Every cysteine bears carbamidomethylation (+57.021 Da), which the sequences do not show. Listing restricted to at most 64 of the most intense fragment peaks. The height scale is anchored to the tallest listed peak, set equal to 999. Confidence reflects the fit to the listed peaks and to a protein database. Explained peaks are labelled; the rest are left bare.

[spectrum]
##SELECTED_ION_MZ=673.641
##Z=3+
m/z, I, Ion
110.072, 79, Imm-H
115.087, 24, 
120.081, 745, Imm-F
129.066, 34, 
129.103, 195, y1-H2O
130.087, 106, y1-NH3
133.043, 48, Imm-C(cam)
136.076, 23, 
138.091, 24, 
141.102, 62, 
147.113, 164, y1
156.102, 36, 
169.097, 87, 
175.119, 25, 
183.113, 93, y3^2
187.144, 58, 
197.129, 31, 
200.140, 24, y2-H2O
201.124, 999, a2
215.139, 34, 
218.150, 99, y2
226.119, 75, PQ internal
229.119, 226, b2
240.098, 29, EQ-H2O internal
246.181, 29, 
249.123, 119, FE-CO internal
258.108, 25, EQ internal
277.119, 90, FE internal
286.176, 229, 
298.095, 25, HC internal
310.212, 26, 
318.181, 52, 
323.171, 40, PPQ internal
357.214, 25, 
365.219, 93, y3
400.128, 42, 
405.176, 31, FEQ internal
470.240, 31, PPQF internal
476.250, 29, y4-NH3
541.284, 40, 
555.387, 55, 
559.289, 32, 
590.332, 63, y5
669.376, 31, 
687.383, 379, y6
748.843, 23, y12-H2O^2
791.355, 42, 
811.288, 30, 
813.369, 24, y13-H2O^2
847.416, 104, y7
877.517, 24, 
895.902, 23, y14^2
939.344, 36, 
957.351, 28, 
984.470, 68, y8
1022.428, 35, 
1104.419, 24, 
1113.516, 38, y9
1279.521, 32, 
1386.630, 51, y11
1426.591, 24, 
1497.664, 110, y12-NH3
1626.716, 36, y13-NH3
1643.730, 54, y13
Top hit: DLFEQCLEHCPPQFAK
Estimated probability: 99%
Monoisotopic mass: 2017.9026 Da
Explained intensity: 77%
Neutral mass: 2017.901 Da
Residues the ladder does not order: D1-L2, E4-Q5, C6-L7, P12-Q13

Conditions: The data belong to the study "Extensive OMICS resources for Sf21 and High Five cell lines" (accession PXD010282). Species listed for the study: Spodoptera frugiperda and Trichoplusia ni. The sample: strain: Sf21; material: cells; extract: tryptic peptides, high pH reversed-phase prefractionated; method: MaxQuant Andromeda peak list, HCD FTMS. The peptides result from digestion with trypsin. Fragment peaks have been charge-reduced to 1+ wherever their charge could be determined.